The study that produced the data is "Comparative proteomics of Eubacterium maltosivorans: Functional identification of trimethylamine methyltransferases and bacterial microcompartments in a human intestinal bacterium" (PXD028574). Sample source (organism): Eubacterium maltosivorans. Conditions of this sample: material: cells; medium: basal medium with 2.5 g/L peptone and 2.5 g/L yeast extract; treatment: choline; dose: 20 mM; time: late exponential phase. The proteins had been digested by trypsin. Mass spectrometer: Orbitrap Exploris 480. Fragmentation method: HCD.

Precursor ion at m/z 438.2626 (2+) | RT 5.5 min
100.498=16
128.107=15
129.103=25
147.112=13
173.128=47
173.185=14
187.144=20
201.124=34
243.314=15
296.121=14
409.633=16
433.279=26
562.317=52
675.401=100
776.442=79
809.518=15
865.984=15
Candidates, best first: {"VTLETGKK": 0.99}
Mods: none; Molecular formula: C38H70N10O13; Theoretical neutral mass: 874.5124 Da; Explained intensity: 73%; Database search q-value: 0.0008; Protein: Pyruvate kinase (pyk, A0A4P9C721); Protein positions: 82-89; Protein's organism: Eubacterium maltosivorans; Measured neutral mass: 874.511 Da; Order not shown by the fragments: T5-K7
Fragment ions: 147.11 [y1]; 433.28 [y4]; 562.32 [y5]; 675.40 [y6]; 776.44 [y7]; 201.12 [b2]; 129.10 [y1-H2O]; 173.13 [a2]